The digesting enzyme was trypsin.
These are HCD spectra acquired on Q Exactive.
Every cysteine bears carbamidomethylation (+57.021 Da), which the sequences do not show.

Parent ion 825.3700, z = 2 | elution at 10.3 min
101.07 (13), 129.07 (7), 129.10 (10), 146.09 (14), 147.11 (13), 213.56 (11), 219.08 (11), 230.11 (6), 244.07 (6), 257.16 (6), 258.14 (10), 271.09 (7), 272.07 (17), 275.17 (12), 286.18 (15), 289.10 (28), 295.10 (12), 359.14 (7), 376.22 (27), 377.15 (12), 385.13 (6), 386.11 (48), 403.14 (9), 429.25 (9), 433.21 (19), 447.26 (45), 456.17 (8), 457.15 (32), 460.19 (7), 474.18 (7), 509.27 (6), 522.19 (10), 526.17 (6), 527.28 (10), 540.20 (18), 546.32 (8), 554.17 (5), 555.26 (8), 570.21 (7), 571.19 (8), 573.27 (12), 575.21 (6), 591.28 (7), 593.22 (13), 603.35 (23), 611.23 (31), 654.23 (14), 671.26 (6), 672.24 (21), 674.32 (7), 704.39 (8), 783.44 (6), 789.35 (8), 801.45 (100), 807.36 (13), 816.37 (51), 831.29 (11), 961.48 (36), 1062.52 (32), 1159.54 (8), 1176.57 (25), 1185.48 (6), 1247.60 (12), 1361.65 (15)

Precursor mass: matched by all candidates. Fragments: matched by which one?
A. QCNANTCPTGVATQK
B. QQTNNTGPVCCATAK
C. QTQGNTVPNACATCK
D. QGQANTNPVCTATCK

A = QCNANTCPTGVATQK.

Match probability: 0.99
Peak labels: 101.07: a1, 129.10: y1-H2O, 147.11: y1, 230.11: int(TQ), 257.16: y2-H2O, 258.14: y2-NH3, 271.09: b2-H2O, 272.07: b2-NH3, 275.17: y2, 289.10: b2, 359.14: int(TCP), 376.22: y3, 385.13: b3-H2O, 386.11: b3-NH3, 403.14: b3, 429.25: y4-H2O, 447.26: y4, 456.17: b4-H2O, 457.15: b4-NH3, 460.19: int(TCPT), 474.18: b4, 527.28: int(PTGVAT), 546.32: y5, 570.21: b5-H2O, 571.19: b5-NH3, 603.35: y6, 671.26: b6-H2O, 672.24: b6-NH3, 704.39: y7, 783.44: y8-H2O, 801.45: y8, 816.37: parent-H2O^2+, 831.29: b7-H2O, 961.48: y9, 1062.52: y10, 1159.54: y11-NH3, 1176.57: y11, 1185.48: b11-H2O, 1247.60: y12, 1361.65: y13